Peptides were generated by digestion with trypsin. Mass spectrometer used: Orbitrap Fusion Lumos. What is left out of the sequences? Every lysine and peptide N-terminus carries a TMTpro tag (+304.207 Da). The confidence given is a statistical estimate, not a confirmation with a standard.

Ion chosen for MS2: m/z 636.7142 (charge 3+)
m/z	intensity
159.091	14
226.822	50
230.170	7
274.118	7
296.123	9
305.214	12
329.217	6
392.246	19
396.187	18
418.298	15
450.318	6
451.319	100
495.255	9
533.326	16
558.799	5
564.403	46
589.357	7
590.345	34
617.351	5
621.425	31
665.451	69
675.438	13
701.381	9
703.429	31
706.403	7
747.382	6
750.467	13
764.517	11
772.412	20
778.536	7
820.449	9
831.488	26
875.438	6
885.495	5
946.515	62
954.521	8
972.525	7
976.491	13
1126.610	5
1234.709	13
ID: IN(deam)GLQDPTVTLK
ID confidence: confident
Precursor mass error: -0.9 ppm
Explained intensity: 58%
Bond coverage: 10 of 11
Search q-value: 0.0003
Source protein: Uncharacterized protein (Bd0674, Q6MQ13)
Protein's organism: Bdellovibrio bacteriovorus
Measured neutral mass: 1907.121 Da
Order not shown by the fragments: P7-T8
Annotation: 305.21 = tag ion, 418.30 = b1, 451.32 = y1, 533.33 = b2, 564.40 = y2, 590.35 = b3, 665.45 = y3, 675.44 = a4, 703.43 = b4, 764.52 = y4, 831.49 = b5, 946.52 = b6, 1126.61 = b8-H2O